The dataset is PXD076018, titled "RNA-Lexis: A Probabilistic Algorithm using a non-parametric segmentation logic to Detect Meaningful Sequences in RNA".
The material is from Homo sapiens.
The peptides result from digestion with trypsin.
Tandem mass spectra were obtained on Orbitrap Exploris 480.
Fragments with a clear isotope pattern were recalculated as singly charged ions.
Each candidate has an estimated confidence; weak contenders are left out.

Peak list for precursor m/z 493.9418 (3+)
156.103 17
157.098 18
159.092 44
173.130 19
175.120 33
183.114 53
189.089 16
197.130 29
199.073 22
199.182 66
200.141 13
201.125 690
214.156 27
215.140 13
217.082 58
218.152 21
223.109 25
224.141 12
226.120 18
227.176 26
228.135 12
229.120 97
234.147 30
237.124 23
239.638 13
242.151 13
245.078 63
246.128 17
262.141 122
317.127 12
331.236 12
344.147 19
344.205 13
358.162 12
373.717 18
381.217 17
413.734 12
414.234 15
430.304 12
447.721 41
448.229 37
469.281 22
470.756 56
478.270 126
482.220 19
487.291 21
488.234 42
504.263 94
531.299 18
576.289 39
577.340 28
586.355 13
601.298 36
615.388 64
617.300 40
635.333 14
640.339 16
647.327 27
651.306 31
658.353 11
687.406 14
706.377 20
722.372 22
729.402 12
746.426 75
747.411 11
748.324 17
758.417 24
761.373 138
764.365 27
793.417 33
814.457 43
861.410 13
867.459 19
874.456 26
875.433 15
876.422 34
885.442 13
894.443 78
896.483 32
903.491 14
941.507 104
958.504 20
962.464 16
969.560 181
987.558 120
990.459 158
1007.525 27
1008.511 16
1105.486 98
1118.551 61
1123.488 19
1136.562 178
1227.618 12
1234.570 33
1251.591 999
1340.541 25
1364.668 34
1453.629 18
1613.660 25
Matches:
- (+57.02)-SKITVTSEVPFSK | 0.30
- SK(+57.02)ITVTSEVPFSK | 0.10
Positional isomers that this scan does not fully resolve.
Measured neutral mass: 1478.804 Da
What each peak is for the leading candidate: 234.147 -> y2, 239.638 -> y4++, 344.205 -> b6++, 381.217 -> y3, 469.281 -> b4-H2O, 478.270 -> y4, 487.291 -> b4, 577.340 -> y5, 586.355 -> b5, 658.353 -> b12-H2O++, 687.406 -> b6, 706.377 -> y6, 793.417 -> y7, 903.491 -> b8